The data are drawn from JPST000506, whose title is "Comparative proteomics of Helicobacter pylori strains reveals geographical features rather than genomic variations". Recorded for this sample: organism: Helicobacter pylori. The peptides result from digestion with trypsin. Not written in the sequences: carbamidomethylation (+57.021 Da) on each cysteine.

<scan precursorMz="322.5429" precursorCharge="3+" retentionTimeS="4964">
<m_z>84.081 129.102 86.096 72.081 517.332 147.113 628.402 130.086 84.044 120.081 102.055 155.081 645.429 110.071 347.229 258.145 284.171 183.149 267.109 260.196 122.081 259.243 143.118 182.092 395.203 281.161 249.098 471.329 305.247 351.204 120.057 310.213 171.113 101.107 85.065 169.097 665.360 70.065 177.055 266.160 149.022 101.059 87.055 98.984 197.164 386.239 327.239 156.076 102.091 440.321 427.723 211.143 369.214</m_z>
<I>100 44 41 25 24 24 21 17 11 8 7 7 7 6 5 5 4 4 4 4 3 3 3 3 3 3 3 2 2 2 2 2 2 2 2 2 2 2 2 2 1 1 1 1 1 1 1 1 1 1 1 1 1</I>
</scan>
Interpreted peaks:
147.11 → y1 +K
284.17 → y2 +H
327.24 → b3 +KVV
440.32 → b4 +I
129.10 → y1-H2O
130.09 → y1-NH3
266.16 → y2-H2O
395.20 → y3-H2O
211.14 → b2-NH3
310.21 → b3-NH3
101.11 → a1
72.08 → imm. V
84.04 → imm. E-H2O
84.08 → imm. K-NH3
86.10 → imm. L/I
102.06 → imm. E
110.07 → imm. H
Proposed peptides:
1. KVVIIEHK (0.95)
Error: -0.1 ppm; Matched intensity: 68%; Observed mass: 964.607 Da; Order taken from the database: K1-V3, I5-E6